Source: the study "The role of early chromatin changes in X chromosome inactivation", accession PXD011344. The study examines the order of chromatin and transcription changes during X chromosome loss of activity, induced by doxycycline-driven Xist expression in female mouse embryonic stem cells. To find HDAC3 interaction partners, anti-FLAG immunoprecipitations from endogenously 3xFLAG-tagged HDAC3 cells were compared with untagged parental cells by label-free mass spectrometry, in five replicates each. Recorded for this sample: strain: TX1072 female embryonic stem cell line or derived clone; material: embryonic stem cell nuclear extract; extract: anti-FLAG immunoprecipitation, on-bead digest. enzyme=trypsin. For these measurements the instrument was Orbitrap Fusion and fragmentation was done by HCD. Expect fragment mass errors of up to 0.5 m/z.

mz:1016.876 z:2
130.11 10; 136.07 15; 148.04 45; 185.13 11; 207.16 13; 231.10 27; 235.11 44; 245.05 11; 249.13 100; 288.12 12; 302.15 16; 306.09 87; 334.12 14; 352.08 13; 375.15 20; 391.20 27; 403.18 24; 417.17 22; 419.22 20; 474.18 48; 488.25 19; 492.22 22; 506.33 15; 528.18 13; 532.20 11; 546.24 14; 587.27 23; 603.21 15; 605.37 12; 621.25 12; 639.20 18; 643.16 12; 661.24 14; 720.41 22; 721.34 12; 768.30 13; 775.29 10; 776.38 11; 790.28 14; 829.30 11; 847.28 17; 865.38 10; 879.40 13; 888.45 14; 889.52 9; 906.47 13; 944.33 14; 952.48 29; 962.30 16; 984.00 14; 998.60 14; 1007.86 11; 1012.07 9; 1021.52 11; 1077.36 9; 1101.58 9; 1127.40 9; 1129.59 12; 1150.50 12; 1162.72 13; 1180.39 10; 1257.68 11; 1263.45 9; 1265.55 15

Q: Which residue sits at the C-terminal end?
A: The residue is glutamate (E).

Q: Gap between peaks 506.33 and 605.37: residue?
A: With a residue mass of 99.07, valine (V) matches the gap of 99.04.

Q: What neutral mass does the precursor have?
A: 2031.737 Da, where the mass equals 2 times (m/z − 1.00728).

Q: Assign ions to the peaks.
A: 130.11 y1-H2O, 148.04 y1, 207.16 a2, 231.10 y2-H2O, 235.11 b2, 249.13 y2, 288.12 b3-H2O, 306.09 b3, 334.12 y3-H2O, 352.08 y3, 391.20 a4, 419.22 b4, 488.25 b5-H2O, 506.33 b5, 587.27 b6-H2O, 605.37 b6, 639.20 y6, 720.41 b7, 721.34 b7 13C, 768.30 y7, 888.45 b9-H2O, 889.52 b9-H2O 13C, 906.47 b9, 1007.86 parent-H2O²⁺, 1021.52 b10, 1127.40 y10, 1150.50 b11, 1265.55 b12

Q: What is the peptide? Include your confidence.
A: YAALSVDGEDEDEGDDCTE
Confidence: secure

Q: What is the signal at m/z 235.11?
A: m/z 235.11 is b2: the first 2 residues (YA), charge 1+.

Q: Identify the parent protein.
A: Eukaryotic translation initiation factor 4B (Eif4b, Q8BGD9), residues 593 to 611.